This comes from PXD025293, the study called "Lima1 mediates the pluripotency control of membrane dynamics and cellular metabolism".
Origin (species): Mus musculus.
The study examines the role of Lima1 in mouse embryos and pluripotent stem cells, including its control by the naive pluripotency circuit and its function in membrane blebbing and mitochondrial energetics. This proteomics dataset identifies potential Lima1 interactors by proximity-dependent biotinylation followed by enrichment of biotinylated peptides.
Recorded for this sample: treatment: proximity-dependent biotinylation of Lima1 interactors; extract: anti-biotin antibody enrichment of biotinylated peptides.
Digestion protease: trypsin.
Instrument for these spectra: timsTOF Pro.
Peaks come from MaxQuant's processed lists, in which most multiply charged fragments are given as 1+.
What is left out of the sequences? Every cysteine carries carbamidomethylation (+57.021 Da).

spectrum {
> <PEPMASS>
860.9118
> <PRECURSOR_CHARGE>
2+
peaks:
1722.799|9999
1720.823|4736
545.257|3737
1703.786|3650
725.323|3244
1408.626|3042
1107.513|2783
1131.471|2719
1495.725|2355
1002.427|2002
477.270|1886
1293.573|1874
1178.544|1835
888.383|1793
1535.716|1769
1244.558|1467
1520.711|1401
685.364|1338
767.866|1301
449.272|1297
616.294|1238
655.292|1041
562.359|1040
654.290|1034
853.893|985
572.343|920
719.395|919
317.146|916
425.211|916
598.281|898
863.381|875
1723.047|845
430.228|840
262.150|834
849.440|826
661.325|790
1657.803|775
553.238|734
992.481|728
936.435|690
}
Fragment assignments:
- 262.15: y2
- 553.24: y5
- 654.29: y6
- 725.32: y7
- 888.38: y8
- 1002.43: y9
- 1131.47: y10
- 1244.56: y11
- 1520.71: y13
- 477.27: b4
- 719.40: b6
- 661.33: y7-CH4SO
- 572.34: b5-H2O
- 449.27: a4
- 1720.82: parent
Peptide matches:
#1 LSIYLENYATSM(+15.99)GSR	0.99
PTMs: oxidation on M12; Elemental formula: C74H117N19O26S; Theoretical neutral mass: 1719.8138 Da; Precursor error: -2.8 ppm; Matched intensity: 36%; Bonds covered: 9 of 14; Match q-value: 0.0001; Protein: T-complex protein 1 subunit alpha (Tcp1, P11983); Location: 419-433; Taxon: Mus musculus; Precursor neutral mass: 1719.809 Da; Specificity: one end was not made by the enzyme